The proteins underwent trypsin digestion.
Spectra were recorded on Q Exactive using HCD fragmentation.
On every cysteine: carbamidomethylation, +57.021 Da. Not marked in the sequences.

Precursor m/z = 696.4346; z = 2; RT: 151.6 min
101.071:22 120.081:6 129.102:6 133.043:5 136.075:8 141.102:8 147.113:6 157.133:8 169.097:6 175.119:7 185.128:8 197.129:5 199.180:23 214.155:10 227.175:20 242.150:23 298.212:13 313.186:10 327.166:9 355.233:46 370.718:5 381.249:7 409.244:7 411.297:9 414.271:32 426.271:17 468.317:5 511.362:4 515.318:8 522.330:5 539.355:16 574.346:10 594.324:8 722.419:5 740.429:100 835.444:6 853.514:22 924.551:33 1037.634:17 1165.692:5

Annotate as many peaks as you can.
147.11 = y1, 414.27 = y4, 515.32 = y5, 740.43 = y7, 370.72 = y7++, 853.51 = y8, 924.55 = y9, 1037.63 = y10, 1165.69 = y11, 227.18 = b2, 355.23 = b3, 468.32 = b4, 539.36 = b5, 129.10 = y1-H2O, 313.19 = y6-H2O++, 722.42 = y7-H2O, 574.35 = y11-H2O++, 522.33 = b5-NH3, 199.18 = a2, 511.36 = a5, 141.10 = PA-CO internal, 157.13 = IA-CO internal, 169.10 = PA internal, 185.13 = IA internal, 214.16 = LQ-CO internal, 242.15 = LQ internal, 298.21 = IAI internal, 327.17 = PQT internal, 426.27 = LQIA internal, 594.32 = PQTPAV internal, 101.07 = imm(Q)

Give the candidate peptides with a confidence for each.
ILQIAIPQTPAVK (0.99)

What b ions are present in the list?
b2, b3, b4 and b5.

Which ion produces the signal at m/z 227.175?
For m/z 227.175, the assignment is b2: the first 2 residues (IL), charge 1+.

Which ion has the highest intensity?
mz=740.429; ion=y7; description=the last 7 residues (PQTPAVK), charge 1+

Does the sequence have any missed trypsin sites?
No missed sites.